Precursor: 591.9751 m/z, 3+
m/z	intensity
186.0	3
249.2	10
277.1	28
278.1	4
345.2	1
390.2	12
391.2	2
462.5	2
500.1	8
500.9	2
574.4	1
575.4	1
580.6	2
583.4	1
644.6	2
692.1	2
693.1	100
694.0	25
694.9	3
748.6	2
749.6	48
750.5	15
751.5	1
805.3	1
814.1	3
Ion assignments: 693.1 -> y12++ | 462.5 -> y12+++ | 749.6 -> y13++ +I | 500.1 -> y13+++ | 814.1 -> y14++ +E | 277.1 -> b2 +FE | 390.2 -> b3 +I | 249.2 -> a2 | 391.2 -> b3 isotope
Proposed sequence: FEIPFELVSHEGLTR (confident, 99%)
Mods: none; Formula: C82H124N20O24; Intensity explained: 76%; Bond coverage: 3 of 14; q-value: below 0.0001; Observed mass: 1772.903 Da

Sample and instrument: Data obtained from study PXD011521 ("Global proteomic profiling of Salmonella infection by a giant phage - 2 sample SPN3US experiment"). The peptides come from proteins digested with trypsin. The data come from LTQ Orbitrap Velos. Fragment tolerance: 0.5 m/z.